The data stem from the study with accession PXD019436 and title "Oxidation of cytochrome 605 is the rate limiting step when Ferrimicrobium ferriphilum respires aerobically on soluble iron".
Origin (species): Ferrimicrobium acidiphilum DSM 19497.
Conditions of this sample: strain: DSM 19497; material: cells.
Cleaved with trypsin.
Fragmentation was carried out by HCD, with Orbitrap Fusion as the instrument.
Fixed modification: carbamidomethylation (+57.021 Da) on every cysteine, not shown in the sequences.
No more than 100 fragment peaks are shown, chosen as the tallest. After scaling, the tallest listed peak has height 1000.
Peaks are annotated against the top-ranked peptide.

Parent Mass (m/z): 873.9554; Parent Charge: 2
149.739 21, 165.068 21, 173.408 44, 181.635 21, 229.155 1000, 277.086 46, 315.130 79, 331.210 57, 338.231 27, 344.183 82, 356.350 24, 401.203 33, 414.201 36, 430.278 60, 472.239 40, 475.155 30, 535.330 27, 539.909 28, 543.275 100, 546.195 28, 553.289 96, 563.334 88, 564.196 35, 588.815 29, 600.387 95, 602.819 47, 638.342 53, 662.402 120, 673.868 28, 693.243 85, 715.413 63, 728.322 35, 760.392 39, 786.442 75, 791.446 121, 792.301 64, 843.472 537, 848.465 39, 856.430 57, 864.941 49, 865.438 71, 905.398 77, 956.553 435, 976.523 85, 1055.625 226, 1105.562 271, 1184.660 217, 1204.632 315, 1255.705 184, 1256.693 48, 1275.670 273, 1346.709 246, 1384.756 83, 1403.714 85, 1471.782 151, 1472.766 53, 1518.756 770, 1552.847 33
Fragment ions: 229.155 is y2 +PL; 344.183 is y3 +D; 401.203 is y4 +G; 472.239 is y5 +A; 543.275 is y6 +A; 563.334 is b5; 662.402 is b6 +V; 791.446 is b7 +E; 848.465 is b8 +G; 976.523 is b9 +Q; 1105.562 is b10 +E; 553.289 is b10^2; 1204.632 is b11 +V; 602.819 is b11^2; 1275.670 is b12 +A; 638.342 is b12^2; 1346.709 is b13 +A; 673.868 is b13^2; 1403.714 is b14 +G; 1518.756 is b15 +D; 864.941 is prec-H2O^2; 865.438 is prec-NH3^2; 315.130 is int. EGQ; 414.201 is int. VEGQ
Match: VHLNVVEGQEVAAGDPL
Assignment confidence: almost certain
Mods: none
Calculated mass: 1745.8948 Da
Matched intensity: 57%
Protein: DNA-directed RNA polymerase subunit beta' (rpoC, A0A0D8FX28)
Taxon: Ferrimicrobium acidiphilum
Measured neutral mass: 1745.896 Da